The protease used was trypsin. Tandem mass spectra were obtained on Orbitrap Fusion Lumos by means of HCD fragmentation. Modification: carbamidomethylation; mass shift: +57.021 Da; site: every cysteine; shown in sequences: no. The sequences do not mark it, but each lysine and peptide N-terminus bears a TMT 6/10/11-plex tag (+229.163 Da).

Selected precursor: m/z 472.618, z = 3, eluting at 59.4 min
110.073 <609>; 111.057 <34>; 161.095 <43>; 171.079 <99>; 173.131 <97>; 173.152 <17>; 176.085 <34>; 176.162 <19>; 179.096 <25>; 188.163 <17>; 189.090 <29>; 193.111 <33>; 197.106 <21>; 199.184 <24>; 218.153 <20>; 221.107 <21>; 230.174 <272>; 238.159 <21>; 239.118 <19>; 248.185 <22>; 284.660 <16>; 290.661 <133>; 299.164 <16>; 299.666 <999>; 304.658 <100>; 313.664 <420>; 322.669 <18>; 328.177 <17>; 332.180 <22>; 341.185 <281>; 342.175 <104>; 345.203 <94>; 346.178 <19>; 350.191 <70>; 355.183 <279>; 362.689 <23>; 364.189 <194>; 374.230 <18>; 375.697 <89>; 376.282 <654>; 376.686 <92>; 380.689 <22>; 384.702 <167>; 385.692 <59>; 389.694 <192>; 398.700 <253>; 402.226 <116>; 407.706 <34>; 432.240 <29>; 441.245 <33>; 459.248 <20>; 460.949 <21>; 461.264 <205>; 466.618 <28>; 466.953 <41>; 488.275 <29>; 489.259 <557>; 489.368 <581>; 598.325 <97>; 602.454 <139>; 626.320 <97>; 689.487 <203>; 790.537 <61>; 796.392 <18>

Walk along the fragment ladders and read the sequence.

The uncharged mass of the precursor at m/z 472.618 (3+) is 1414.832 Da.

Stepping through the y ions from the C-terminus, beginning from water plus a proton (19.018):
y1 376.282: +357.264 = K(+229.16)
y2 489.368: +113.086 = L/I
y3 602.454: +113.086 = L/I
y4 689.487: +87.033 = S
y5 790.537: +101.050 = T
Between the last y ion and the whole peptide (MH+): 625.30 = a gap that this step does not resolve

With a proton (1.007) as the starting point, the b ladder from the N-terminus reads:
b1 345.203: +344.196 = D with the terminal +229.16
b2 402.226: +57.023 = G
b3 489.259: +87.033 = S
b4 626.320: +137.061 = H

Answer: the peptide is DGSHTSIIK, with calculated mass 1414.819 Da. The ladders do not distinguish L from I.

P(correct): 0.99
Ions assigned: y1+ 376.282, y2+ 489.368, y3+ 602.454, y4+ 689.487, y5+ 790.537, b1+ 345.203, b2+ 402.226, b3+ 489.259, b4+ 626.320, b4++ 313.664, b5++ 364.189, b6++ 407.706, b4-H2O++ 304.658, b5-H2O++ 355.183, b6-H2O+ 796.392, b6-H2O++ 398.700, a2+ 374.230, a3+ 461.264, a4+ 598.325, parent-H2O+++ 466.618, internal-TS-CO 161.095, internal-TS-H2O 171.079, internal-TS 189.090, internal-HT-H2O 221.107, internal-HT 239.118, imm(H) 110.073, tag ion 230.174, parent-H2O+++ M+1 466.953